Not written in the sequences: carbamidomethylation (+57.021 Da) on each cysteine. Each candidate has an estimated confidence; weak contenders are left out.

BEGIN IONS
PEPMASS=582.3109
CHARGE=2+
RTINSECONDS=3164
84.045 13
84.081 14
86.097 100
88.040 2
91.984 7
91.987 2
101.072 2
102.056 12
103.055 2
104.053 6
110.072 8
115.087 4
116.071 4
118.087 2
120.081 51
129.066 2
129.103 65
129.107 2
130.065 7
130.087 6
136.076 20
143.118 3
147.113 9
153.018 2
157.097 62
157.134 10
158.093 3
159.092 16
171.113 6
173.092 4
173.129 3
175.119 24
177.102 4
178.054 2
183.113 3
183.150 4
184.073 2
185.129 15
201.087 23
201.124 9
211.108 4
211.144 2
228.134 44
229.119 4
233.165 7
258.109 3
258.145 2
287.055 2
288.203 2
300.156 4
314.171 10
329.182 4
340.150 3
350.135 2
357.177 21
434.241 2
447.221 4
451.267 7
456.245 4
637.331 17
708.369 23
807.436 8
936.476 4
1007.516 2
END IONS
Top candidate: [Carbamyl]-LAEVAGEYLR - 0.90
PTMs: carbamylation on the N-terminus
Formula: C51H82N14O17
Calculated monoisotopic mass: 1162.5982 Da
Bond coverage: 8 of 9
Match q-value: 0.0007
Annotated peaks: y1 +R at 175.12, y2 +L at 288.20, y3 +Y at 451.27, y5 +GE at 637.33, y6 +A at 708.37, y7 +V at 807.44, y8 +E at 936.48, y9 +A at 1007.52, b1 +[Carbamyl]-L at 157.10, b2 +A at 228.13, b3 +E at 357.18, b4 +V at 456.25, y1-NH3 at 158.09, y3-NH3 at 434.24, a1 at 129.10, a3 at 329.18, int(AG-CO) at 101.07, int(AG) at 129.07, int(VA-CO) at 143.12, int(VA) at 171.11, int(AE-CO) at 173.09, int(AE) at 201.09, int(EV-CO) at 201.12, int(EV-H2O) at 211.11, int(EV) at 229.12, int(AGE) at 258.11, int(AEV) at 300.16, int(GEY) at 350.14, E-H2O immonium at 84.05, L/I immonium at 86.10, E immonium at 102.06, Y immonium at 136.08

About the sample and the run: In terms of species, the sample is from Vibrio anguillarum. The digest was prepared with trypsin. Instrument and fragmentation method: Q Exactive, HCD.